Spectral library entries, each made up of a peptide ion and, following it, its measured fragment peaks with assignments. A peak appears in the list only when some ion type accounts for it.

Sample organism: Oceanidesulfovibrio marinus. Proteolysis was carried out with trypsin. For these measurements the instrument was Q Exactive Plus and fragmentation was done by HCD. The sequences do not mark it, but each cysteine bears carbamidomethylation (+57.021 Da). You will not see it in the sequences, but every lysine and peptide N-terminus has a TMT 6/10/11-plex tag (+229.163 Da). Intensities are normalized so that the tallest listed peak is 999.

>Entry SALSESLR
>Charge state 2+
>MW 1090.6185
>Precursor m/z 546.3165
|| Mass || height || annotation ||
|| 102.055 || 48 || immonium E ||
|| 112.087 || 61 || immonium R-NH3 ||
|| 158.092 || 230 || y1-NH3 ||
|| 173.128 || 58 || internal LS-CO ||
|| 175.119 || 999 || y1 ||
|| 201.123 || 78 || internal LS ||
|| 230.170 || 455 || whole tag ||
|| 271.176 || 159 || y2-NH3 ||
|| 288.203 || 72 || y2 ||
|| 317.201 || 148 || b1 ||
|| 358.208 || 71 || y3-NH3 ||
|| 375.234 || 432 || y3 ||
|| 388.238 || 120 || b2 ||
|| 473.327 || 39 || a3 ||
|| 501.323 || 196 || b3 ||
|| 537.312 || 277 || prec-H2O++ ||
|| 570.345 || 46 || b4-H2O ||
|| 588.355 || 149 || b4 ||
|| 591.306 || 75 || y5 ||
|| 689.403 || 64 || a5 ||
|| 699.385 || 47 || b5-H2O ||
|| 704.393 || 49 || y6 ||
|| 717.398 || 386 || b5 ||
|| 775.431 || 111 || y7 ||
|| 786.418 || 160 || b6-H2O ||
|| 804.430 || 388 || b6 ||
|| 899.499 || 80 || b7-H2O ||
|| 917.518 || 79 || b7 ||
Confidence in the match: secure, 99%

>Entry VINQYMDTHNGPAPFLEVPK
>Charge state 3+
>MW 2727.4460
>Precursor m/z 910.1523
|| Mass || height || annotation ||
|| 110.071 || 247 || immonium H ||
|| 120.081 || 39 || immonium F ||
|| 136.076 || 102 || immonium Y ||
|| 230.170 || 235 || whole tag ||
|| 245.128 || 50 || internal PF ||
|| 301.243 || 47 || a1 ||
|| 329.238 || 120 || b1 ||
|| 354.140 || 45 || internal DTH ||
|| 376.275 || 157 || y1 ||
|| 442.321 || 57 || b2 ||
|| 473.328 || 999 || y2 ||
|| 487.253 || 52 || internal PFLE ||
|| 529.826 || 50 || y7++ ||
|| 572.396 || 187 || y3 ||
|| 586.325 || 45 || internal PFLEV ||
|| 666.336 || 56 || b9++ ||
|| 684.425 || 59 || b4 ||
|| 701.439 || 155 || y4 ||
|| 814.523 || 97 || y5 ||
|| 827.391 || 47 || b13-NH3++ ||
|| 827.893 || 53 || b13-NH3++ iso1 ||
|| 847.488 || 56 || b5 ||
|| 904.478 || 111 || prec-NH3+++ ||
|| 978.528 || 38 || b6 ||
|| 1058.644 || 339 || y7 ||
|| 1093.555 || 159 || b7 ||
|| 1194.601 || 91 || b8 ||
|| 1226.734 || 66 || y9 ||
|| 1283.758 || 100 || y10 ||
Confidence in the match: probable, 90%

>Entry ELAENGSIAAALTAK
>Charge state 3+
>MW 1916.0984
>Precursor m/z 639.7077
|| Mass || height || annotation ||
|| 143.081 || 96 || internal AA ||
|| 157.133 || 87 || internal LA-CO ||
|| 185.128 || 114 || internal LA ||
|| 214.118 || 82 || internal AAA ||
|| 215.139 || 80 || internal LT ||
|| 230.170 || 254 || whole tag ||
|| 244.092 || 112 || internal EN ||
|| 376.275 || 920 || y1 ||
|| 447.312 || 828 || y2 ||
|| 543.336 || 105 || b3 ||
|| 548.360 || 999 || y3 ||
|| 661.444 || 431 || y4 ||
|| 732.481 || 233 || y5 ||
|| 785.503 || 77 || y6-H2O ||
|| 786.419 || 65 || b5 ||
|| 803.520 || 144 || y6 ||
|| 843.440 || 85 || b6 ||
|| 874.554 || 77 || y7 ||
|| 912.462 || 441 || b7-H2O ||
|| 930.472 || 439 || b7 ||
|| 1043.556 || 90 || b8 ||
|| 1114.597 || 70 || b9 ||
Confidence in the match: secure, 99%

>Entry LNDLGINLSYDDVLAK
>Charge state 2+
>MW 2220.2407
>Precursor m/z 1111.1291
|| Mass || height || annotation ||
|| 230.170 || 563 || whole tag ||
|| 315.258 || 100 || a1 ||
|| 343.254 || 192 || b1 ||
|| 376.275 || 659 || y1 ||
|| 394.123 || 30 || internal YDD ||
|| 447.312 || 473 || y2 ||
|| 457.296 || 131 || b2 ||
|| 560.396 || 260 || y3 ||
|| 572.323 || 999 || b3 ||
|| 659.464 || 376 || y4 ||
|| 685.407 || 230 || b4 ||
|| 742.429 || 271 || b5 ||
|| 774.491 || 282 || y5 ||
|| 827.519 || 84 || a6 ||
|| 855.514 || 218 || b6 ||
|| 889.518 || 93 || y6 ||
|| 969.555 || 190 || b7 ||
|| 1052.580 || 88 || y7 ||
|| 1082.642 || 177 || b8 ||
|| 1102.125 || 215 || prec-H2O++ ||
|| 1102.617 || 430 || prec-NH3++ ||
|| 1139.613 || 190 || y8 ||
|| 1169.674 || 79 || b9 ||
|| 1252.698 || 94 || y9 ||
|| 1366.747 || 171 || y10 ||
|| 1447.760 || 110 || b11 ||
|| 1479.827 || 32 || y11 ||
|| 1536.849 || 125 || y12 ||
|| 1562.792 || 180 || b12 ||
|| 1649.929 || 168 || y13 ||
|| 1661.859 || 41 || b13 ||
|| 1662.857 || 52 || b13 iso1 ||
|| 1774.937 || 80 || b14 ||
|| 1845.974 || 60 || b15 ||
|| 1878.999 || 57 || y15 ||
Confidence in the match: secure, 99%

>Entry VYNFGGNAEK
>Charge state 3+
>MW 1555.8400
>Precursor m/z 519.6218
|| Mass || height || annotation ||
|| 120.081 || 999 || immonium F ||
|| 136.075 || 132 || immonium Y ||
|| 229.093 || 50 || internal GGN ||
|| 230.170 || 517 || whole tag ||
|| 301.243 || 82 || a1 ||
|| 329.238 || 199 || b1 ||
|| 376.275 || 944 || y1 ||
|| 487.309 || 83 || y2-H2O ||
|| 492.302 || 178 || b2 ||
|| 505.317 || 570 || y2 ||
|| 576.354 || 283 || y3 ||
|| 578.350 || 47 || a3 ||
|| 606.344 || 787 || b3 ||
|| 725.419 || 70 || a4 ||
|| 730.391 || 72 || y5-NH3 ||
|| 747.420 || 48 || y5 ||
|| 753.411 || 135 || b4 ||
|| 787.411 || 93 || y6-NH3 ||
|| 810.434 || 127 || b5 ||
|| 867.454 || 122 || b6 ||
|| 981.499 || 50 || b7 ||
Confidence in the match: secure, 99%